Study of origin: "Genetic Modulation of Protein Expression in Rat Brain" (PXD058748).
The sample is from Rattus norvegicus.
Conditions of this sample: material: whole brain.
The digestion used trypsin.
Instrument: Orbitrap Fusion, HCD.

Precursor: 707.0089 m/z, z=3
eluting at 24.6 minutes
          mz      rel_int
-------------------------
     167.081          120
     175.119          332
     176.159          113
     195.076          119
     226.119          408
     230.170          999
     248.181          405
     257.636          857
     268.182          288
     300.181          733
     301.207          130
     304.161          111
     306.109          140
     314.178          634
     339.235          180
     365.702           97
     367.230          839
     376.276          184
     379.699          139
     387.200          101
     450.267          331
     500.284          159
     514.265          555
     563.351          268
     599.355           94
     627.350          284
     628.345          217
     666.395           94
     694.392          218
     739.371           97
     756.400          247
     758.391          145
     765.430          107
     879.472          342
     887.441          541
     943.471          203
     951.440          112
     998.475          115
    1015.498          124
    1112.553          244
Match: (tmt)-HM(ox)IMANPQM(ox)QQLMER
Est. probability: 55%
Next best: (tmt)-HM(ox)IMANPQMQQLM(ox)ER (40%)
Source protein: Ubiquilin-4 (Ubqln4, D4A3P1); Taxon: Rattus norvegicus; Precursor neutral mass: 2118.005 Da
Identified fragments, taking the likeliest candidate: y_1 at 175.119 | y_2 at 304.161 | y_7 at 951.440 | b_1 at 367.230 | b_2 at 514.265 | b_2(2+) at 257.636 | b_3 at 627.350 | b_3(2+) at 314.178 | b_4 at 758.391 | b_4(2+) at 379.699 | b_6 at 943.471 | y_7-CH4SO at 887.441 | y_8-CH4SO at 1015.498 | y_9-CH4SO at 1112.553 | b_2-CH4SO at 450.267 | b_3-CH4SO at 563.351 | b_4-CH4SO at 694.392 | b_5-CH4SO at 765.430 | b_6-CH4SO at 879.472 | a_1 at 339.235 | a_3 at 599.355 | whole tag at 230.170